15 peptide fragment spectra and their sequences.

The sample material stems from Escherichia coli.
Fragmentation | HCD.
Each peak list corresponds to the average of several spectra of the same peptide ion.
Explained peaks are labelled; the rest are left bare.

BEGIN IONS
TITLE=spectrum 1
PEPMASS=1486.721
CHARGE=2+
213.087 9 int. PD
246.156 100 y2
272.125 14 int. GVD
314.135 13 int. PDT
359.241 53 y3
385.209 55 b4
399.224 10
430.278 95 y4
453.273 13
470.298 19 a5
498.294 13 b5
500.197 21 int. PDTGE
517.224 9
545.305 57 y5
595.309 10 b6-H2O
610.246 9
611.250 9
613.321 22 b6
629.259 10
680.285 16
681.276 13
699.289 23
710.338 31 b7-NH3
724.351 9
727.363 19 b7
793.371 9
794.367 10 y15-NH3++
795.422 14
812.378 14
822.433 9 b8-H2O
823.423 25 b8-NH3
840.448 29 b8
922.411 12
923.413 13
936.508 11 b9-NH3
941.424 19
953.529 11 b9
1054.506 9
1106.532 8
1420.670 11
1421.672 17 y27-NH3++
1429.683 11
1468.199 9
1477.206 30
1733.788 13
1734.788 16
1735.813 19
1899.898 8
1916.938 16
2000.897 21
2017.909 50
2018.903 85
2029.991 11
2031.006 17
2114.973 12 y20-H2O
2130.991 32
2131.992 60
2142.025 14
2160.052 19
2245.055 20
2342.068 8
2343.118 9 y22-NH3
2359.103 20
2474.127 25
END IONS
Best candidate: LGVDIDNLLCSQPDTGEQALEICDALAR
Assignment confidence: 0.90
Next best: none close
From protein: Protein RecA (recA, P0A7G6)

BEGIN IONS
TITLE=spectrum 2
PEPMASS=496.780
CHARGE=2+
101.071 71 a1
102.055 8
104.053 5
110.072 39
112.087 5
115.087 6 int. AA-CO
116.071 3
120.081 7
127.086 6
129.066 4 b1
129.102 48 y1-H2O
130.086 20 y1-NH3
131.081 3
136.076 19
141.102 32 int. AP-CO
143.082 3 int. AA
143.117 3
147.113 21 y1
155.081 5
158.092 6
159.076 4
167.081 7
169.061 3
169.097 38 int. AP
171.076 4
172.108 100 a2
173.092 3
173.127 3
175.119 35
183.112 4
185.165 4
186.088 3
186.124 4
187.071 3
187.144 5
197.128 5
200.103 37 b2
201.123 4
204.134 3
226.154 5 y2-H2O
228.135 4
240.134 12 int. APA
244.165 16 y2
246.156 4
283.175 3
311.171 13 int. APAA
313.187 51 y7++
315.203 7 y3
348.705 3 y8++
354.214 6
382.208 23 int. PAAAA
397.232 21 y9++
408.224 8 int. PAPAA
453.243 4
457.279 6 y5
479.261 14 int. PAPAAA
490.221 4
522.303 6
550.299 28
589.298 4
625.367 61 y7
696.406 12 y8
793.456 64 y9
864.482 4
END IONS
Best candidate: [Carbamidomethyl]-AAPAPAAAAPK
Assignment confidence: 0.99
Next best: none close
From protein: PTS system mannose-specific EIIAB component (manX, P69797)

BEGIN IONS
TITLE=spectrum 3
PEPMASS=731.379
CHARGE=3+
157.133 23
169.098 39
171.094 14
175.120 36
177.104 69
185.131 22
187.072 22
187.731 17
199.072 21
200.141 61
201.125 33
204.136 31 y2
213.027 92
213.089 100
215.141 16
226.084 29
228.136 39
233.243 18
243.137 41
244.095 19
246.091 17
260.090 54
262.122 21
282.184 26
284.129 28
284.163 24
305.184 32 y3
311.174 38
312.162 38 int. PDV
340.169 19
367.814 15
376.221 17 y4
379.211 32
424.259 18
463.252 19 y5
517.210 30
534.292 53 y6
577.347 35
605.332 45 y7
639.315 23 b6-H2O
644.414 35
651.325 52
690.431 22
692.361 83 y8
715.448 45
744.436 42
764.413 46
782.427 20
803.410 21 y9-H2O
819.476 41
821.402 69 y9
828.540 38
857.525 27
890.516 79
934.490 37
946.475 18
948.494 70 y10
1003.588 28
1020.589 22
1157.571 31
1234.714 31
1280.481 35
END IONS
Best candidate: WLAQGTIYPDVI[Methyl]ESAASATGK
Assignment confidence: 0.90
Next best: none close
From protein: GMP synthase [glutamine-hydrolyzing] (guaA, P04079)

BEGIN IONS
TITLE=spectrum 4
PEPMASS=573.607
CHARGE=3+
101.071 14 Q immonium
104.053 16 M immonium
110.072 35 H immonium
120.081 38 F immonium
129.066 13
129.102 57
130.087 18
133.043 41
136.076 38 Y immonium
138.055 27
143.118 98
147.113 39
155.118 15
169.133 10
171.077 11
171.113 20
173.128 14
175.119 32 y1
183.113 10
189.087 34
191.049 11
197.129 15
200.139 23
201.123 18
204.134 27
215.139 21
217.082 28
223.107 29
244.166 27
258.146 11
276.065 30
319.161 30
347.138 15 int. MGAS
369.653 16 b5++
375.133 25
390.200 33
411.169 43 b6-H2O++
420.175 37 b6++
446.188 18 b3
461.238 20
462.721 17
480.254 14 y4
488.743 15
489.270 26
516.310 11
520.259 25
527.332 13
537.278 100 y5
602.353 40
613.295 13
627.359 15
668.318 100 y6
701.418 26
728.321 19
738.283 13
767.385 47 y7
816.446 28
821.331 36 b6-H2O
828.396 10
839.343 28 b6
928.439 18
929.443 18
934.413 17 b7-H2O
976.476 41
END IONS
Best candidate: [Carbamyl]-QHHYETIVMGASFR
Assignment confidence: 0.99
Next best: none close
From protein: Transaldolase A (talA, P0A867)

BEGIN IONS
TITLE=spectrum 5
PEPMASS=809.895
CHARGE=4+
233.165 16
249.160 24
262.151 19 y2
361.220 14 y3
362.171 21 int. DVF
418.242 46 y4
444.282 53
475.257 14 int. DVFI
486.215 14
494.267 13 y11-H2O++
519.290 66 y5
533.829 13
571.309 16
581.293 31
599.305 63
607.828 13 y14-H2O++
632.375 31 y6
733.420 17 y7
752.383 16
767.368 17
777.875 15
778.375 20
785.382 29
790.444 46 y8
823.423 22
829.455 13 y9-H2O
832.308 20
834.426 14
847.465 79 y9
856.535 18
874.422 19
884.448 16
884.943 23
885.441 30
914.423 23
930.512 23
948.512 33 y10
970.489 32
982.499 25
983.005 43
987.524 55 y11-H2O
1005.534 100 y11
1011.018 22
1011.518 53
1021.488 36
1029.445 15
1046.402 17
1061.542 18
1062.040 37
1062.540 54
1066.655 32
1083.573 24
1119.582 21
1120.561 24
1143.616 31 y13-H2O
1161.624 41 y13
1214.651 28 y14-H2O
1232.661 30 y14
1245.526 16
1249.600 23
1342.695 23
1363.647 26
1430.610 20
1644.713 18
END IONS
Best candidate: GPEIWEDT[HexNAc]DGQVDVFIAGVGTGGTLTGVSR
Assignment confidence: 0.90
Next best: none close
From protein: Cysteine synthase A (cysK, P0ABK5)

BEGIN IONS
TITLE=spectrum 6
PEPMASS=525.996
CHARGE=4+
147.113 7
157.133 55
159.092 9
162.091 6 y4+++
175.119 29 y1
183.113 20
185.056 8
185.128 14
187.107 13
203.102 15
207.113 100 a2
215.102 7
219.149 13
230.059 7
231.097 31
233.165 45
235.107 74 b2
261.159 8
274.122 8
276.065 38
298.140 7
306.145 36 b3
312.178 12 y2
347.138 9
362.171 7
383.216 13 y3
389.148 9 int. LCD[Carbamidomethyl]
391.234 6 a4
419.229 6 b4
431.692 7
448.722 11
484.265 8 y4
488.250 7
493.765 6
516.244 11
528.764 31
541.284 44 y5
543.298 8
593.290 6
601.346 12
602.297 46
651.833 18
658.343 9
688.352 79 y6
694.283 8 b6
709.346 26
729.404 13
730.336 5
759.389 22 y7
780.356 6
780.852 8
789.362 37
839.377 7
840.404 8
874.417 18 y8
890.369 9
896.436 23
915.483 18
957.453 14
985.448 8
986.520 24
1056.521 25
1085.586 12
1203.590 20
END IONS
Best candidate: YAALCD[Carbamidomethyl]VFVM[Carbamidomethyl]DAFGTAHR
Assignment confidence: 0.98
Next best: none close
From protein: Phosphoglycerate kinase (pgk, P0A799)

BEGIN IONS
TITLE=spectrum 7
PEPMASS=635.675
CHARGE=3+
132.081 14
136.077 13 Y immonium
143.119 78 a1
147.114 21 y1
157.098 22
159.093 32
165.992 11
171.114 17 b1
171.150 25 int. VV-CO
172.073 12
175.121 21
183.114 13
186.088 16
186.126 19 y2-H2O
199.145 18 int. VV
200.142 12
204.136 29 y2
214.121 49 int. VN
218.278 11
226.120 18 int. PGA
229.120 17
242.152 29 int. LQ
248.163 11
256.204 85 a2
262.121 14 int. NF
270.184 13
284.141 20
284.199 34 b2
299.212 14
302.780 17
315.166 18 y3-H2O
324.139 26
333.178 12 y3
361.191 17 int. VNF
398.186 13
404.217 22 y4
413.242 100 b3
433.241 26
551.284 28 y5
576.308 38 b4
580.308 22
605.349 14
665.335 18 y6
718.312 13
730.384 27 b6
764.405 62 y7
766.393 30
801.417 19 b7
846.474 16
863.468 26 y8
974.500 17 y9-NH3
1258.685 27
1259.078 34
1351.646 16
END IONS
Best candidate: [Carbamidomethyl]-LIEYPGALQVVNFAEGK
Assignment confidence: 0.99
Next best: none close
From protein: Trk system potassium uptake protein TrkA (trkA, P0AGI8)

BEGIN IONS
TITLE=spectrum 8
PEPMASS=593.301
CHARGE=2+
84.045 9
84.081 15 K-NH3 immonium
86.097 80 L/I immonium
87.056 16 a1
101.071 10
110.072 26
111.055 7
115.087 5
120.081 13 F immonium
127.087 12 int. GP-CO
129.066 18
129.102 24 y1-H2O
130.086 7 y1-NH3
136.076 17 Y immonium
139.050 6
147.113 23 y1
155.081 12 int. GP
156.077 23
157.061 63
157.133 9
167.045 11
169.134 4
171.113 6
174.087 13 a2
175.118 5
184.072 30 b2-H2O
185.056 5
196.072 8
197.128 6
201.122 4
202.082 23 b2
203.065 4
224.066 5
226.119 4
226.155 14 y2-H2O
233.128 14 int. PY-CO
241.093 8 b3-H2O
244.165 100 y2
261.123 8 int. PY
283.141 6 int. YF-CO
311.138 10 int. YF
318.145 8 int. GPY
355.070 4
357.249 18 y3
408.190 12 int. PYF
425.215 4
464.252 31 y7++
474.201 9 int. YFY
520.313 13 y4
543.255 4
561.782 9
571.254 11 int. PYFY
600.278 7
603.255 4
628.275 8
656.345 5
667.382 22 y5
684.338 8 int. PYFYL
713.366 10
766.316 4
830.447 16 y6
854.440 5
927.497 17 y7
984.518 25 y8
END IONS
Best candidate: [Carbamidomethyl]-GSGPYFYLPK
Assignment confidence: 0.99
Next best: none close
From protein: Malate synthase A (aceB, P08997)

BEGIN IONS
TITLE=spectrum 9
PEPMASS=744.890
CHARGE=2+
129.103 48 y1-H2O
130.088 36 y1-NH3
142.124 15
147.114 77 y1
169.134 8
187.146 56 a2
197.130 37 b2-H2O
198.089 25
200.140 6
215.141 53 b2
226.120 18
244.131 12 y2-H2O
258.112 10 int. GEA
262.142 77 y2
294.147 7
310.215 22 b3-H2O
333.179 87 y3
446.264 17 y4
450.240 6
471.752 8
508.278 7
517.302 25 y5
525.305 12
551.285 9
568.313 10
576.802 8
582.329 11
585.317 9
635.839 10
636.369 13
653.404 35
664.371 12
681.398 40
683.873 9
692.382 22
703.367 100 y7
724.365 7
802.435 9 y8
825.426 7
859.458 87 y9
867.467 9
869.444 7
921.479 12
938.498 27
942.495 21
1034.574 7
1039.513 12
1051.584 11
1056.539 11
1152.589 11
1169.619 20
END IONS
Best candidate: ITLNM[Carbamidomethyl]GVGEAIADK
Assignment confidence: 0.99
Next best: none close
From protein: Large ribosomal subunit protein uL5 (rplE, P62399)

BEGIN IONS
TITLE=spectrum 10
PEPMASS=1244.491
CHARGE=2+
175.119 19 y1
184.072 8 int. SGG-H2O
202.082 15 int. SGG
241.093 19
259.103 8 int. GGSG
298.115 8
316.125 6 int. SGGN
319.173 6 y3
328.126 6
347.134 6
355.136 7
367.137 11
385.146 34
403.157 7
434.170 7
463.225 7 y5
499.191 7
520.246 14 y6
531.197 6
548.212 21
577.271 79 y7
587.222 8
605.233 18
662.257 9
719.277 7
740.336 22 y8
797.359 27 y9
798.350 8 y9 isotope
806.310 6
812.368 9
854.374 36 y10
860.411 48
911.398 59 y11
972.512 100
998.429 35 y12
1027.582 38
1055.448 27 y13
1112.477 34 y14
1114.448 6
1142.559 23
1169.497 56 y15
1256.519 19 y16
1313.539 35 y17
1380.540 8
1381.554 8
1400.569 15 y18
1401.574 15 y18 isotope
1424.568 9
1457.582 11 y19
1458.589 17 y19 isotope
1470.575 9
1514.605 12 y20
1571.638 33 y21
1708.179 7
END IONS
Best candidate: [Succinyl]-HSGGSGGNYGGGSGSGGGSGGGYGGGSGSR
Assignment confidence: 0.99
Next best: none close

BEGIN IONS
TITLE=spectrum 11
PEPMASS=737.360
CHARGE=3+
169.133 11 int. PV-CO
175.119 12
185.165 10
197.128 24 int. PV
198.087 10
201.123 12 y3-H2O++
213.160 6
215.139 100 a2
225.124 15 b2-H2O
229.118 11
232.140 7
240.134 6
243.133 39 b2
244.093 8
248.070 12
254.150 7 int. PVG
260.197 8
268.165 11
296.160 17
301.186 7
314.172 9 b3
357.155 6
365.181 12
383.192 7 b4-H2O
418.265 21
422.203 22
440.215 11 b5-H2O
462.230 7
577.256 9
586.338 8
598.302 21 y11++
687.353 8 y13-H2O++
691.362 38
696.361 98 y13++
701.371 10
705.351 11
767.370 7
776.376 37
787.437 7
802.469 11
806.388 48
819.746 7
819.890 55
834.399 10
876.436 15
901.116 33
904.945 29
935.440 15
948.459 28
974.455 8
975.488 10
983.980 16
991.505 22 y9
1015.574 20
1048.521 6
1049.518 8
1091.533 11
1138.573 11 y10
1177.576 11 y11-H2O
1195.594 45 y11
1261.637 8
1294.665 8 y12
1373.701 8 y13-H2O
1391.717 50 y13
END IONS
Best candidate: ELASGLSC[Carboxymethyl]PVGFKNGTDGTIK[Carboxymethyl]
Assignment confidence: 0.90
Next best: none close
From protein: Phospho-2-dehydro-3-deoxyheptonate aldolase, Phe-sensitive (aroG, P0AB91)

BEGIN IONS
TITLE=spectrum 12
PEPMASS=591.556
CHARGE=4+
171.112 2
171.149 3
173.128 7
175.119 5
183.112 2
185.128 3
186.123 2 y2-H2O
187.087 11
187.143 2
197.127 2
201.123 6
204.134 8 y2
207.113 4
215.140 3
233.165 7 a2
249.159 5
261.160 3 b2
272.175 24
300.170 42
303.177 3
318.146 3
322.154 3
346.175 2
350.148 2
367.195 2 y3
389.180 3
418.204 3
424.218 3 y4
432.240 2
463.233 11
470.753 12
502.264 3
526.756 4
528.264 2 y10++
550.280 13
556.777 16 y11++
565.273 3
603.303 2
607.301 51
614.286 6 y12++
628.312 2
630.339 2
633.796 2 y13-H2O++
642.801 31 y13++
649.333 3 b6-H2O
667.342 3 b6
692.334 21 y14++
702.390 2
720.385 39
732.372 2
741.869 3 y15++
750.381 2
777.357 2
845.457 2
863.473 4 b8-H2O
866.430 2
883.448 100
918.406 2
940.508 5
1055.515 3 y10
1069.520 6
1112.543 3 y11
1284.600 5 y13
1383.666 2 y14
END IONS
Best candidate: IFSFTALTVVGDGNGRVGF[Deamidated]GYGK
Assignment confidence: 0.99
Next best: none close
From protein: Small ribosomal subunit protein uS5 (rpsE, P0A7W1)

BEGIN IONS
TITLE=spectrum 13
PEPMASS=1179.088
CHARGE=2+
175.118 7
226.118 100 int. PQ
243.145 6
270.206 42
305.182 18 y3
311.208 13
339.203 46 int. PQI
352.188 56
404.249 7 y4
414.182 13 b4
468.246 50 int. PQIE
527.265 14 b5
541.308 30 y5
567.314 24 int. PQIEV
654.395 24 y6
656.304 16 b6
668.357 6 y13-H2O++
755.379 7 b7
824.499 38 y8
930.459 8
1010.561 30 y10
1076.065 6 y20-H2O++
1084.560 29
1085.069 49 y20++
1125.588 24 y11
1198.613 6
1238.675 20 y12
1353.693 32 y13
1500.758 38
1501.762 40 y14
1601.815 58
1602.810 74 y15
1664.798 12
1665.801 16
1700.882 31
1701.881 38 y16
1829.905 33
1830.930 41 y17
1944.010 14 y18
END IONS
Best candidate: GMPQIEVTF[Deamidated]DIDADGILHVSAK
Assignment confidence: 0.99
Next best: none close
From protein: Chaperone protein DnaK (dnaK, P0A6Y8)

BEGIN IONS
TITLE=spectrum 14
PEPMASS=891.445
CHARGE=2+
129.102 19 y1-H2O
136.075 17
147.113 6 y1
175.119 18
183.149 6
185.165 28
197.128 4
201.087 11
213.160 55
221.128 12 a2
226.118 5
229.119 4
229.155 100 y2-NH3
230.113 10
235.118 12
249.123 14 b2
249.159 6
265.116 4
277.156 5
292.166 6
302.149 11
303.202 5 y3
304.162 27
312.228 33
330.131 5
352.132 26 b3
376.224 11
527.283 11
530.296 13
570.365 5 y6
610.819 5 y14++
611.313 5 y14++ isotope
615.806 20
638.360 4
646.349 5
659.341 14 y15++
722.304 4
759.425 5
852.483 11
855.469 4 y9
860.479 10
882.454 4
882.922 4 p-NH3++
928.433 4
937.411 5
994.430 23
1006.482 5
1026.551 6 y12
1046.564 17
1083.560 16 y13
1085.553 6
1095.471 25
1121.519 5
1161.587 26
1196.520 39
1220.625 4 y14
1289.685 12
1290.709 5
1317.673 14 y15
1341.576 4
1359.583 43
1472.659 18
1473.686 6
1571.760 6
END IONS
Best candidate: TFCIPHGGGGPGMGPIGVK
Assignment confidence: 0.99
Next best: none close
From protein: Glycine dehydrogenase (decarboxylating) (gcvP, P33195)

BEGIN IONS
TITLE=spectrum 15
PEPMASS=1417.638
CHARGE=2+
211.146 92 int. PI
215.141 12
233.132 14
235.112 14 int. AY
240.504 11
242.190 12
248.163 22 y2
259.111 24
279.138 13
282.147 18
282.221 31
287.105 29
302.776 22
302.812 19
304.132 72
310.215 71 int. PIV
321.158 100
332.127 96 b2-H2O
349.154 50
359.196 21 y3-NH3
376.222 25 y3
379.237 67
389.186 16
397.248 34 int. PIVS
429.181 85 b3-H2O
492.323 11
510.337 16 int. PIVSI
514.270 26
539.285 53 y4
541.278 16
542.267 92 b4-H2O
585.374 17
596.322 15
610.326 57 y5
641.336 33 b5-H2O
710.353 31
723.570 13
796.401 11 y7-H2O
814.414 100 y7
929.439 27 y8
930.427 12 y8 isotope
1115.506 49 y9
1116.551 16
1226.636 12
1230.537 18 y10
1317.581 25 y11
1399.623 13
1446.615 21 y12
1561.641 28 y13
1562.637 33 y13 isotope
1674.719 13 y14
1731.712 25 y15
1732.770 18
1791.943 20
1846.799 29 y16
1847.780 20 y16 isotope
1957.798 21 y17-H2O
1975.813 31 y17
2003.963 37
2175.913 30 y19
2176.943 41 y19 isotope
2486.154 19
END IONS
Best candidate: [Carboxymethyl]-QYPIVSIEDGLDESDWDGFAYQTK
Assignment confidence: 0.99
Next best: none close
From protein: Enolase (eno, P0A6P9)